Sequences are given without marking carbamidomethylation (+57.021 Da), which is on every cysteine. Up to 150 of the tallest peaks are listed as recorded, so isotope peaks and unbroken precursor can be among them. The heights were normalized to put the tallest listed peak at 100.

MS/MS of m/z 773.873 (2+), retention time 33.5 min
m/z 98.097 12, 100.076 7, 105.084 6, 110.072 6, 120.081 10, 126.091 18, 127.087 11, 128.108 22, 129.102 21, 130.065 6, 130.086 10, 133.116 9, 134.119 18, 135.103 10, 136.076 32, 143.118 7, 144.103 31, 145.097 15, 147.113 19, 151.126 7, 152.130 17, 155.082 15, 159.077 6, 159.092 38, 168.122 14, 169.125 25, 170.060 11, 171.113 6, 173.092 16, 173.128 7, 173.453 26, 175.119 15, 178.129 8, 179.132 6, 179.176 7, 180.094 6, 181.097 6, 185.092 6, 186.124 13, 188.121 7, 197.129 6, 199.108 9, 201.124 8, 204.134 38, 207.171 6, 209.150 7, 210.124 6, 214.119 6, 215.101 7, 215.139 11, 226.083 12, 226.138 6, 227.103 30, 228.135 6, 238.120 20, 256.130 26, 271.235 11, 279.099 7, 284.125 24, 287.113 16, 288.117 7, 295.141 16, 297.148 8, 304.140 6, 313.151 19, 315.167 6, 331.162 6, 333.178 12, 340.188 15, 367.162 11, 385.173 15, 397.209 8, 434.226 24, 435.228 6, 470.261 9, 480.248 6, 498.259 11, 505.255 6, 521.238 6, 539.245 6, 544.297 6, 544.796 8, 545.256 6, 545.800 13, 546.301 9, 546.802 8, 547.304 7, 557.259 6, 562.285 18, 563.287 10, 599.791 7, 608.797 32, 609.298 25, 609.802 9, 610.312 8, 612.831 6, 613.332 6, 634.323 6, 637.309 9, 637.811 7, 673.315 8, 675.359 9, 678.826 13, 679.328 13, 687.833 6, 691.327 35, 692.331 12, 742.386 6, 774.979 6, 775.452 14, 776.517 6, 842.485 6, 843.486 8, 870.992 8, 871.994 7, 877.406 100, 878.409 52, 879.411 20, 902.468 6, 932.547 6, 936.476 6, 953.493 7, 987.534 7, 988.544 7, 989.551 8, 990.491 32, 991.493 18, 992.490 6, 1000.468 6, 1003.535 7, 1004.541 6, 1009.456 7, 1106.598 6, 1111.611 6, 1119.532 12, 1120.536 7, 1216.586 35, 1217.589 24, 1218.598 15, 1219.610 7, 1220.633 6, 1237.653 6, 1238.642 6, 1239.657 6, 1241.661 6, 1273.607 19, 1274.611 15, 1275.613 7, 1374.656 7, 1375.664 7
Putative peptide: ATTGPEIWEQTEGK
How sure: almost certain, 99%
Alternatives: -
Chemical formula: C67H103N17O25
Explained intensity: 54%
Precursor neutral mass: 1545.731 Da
Fragment annotation: 129.102 y1-H2O; 130.086 y1-NH3; 145.097 a2; 147.113 y1; 155.082 b2-H2O; 159.077 TG internal; 159.092 immonium W; 173.092 b2; 186.124 y2-H2O; 199.108 PE-CO internal; 204.134 y2; 227.103 PE internal; 256.130 b3-H2O; 284.125 GPE internal; 288.117 TEG internal; 313.151 b4-H2O; 315.167 y3-H2O; 331.162 b4; 333.178 y3; 340.188 PEI internal; 385.173 TGPE internal; 397.209 GPEI internal; 434.226 y4; 435.228 y4 iso1; 539.245 b6-H2O; 545.256 y5-NH3; 557.259 b6; 562.285 y5; 563.287 y5 iso1; 599.791 y10-H2O^2; 608.797 y10^2; 609.298 y10^2 iso1; 609.802 y10^2 iso2; 637.309 y11^2; 637.811 y11^2 iso1; 673.315 y6-H2O; 678.826 y12-H2O^2; 679.328 y12-H2O^2 iso1; 687.833 y12^2; 691.327 y6; 692.331 y6 iso1; 877.406 y7; 878.409 y7 iso1; 879.411 y7 iso2; 990.491 y8; 991.493 y8 iso1; 992.490 y8 iso2; 1119.532 y9; 1120.536 y9 iso1; 1216.586 y10; 1217.589 y10 iso1; 1218.598 y10 iso2; 1219.610 y10 iso3; 1273.607 y11; 1274.611 y11 iso1; 1275.613 y11 iso2; 1374.656 y12; 1375.664 y12 iso1

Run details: Conditions of this sample: organism: mouse cecal microbiota; treatment: 100% U-13C glucose labelling; medium: deoxygenated M9 medium with 0.3 g/L sodium thioglycolate; setting: anaerobic incubation. Digested with trypsin. Mass spectrometer Orbitrap Fusion Lumos, fragmentation HCD.